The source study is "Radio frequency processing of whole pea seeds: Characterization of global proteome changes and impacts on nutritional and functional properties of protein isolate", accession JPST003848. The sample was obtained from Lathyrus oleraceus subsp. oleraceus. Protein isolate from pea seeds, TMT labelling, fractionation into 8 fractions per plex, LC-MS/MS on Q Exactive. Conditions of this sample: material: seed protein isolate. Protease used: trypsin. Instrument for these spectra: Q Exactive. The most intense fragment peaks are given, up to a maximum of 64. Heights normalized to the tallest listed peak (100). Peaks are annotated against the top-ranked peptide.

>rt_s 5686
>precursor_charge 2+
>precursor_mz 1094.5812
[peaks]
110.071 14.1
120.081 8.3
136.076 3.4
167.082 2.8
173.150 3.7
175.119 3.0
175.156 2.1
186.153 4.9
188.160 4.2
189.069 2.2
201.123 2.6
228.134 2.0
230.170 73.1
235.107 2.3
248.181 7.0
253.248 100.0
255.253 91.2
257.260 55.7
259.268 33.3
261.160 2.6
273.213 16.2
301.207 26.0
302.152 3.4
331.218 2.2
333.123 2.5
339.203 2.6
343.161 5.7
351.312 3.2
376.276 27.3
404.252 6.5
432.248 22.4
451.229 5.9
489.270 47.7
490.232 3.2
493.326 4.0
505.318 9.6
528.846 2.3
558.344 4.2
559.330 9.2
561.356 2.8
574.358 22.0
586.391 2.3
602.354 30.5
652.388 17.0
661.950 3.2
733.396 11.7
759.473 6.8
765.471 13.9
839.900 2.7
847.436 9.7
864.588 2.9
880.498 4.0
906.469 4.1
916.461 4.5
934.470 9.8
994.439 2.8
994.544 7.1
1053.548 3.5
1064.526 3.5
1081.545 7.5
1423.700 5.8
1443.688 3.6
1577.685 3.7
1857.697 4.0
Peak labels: 376.276 (y1), 505.318 (y2), 652.388 (y3), 765.471 (y4), 880.498 (y5), 994.544 (y6), 301.207 (b1), 432.248 (b2), 489.270 (b3), 602.354 (b4), 733.396 (b5), 847.436 (b6), 934.470 (b7), 1081.545 (b8), 1423.700 (b11), 916.461 (b7-H2O), 273.213 (a1), 404.252 (a2), 574.358 (a4), 906.469 (a7), 1053.548 (a8), 302.152 (MGI internal), 333.123 (MNS internal), 343.161 (IND internal), 490.232 (FIND internal), 120.081 (imm. F), 230.170 (whole tag)
Sequence: (tmt)-AMGIMNSFINDIFEK(tmt) (0.99)
Mods: a TMT 6/10/11-plex tag on the N-terminus and a TMT 6/10/11-plex tag on K15 | Formula: C93[13C]8H160N20[15N]2O27S2 | Monoisotopic mass: 2187.1474 Da | Error: +0.2 ppm | Backbone bonds with an ion: 14 of 14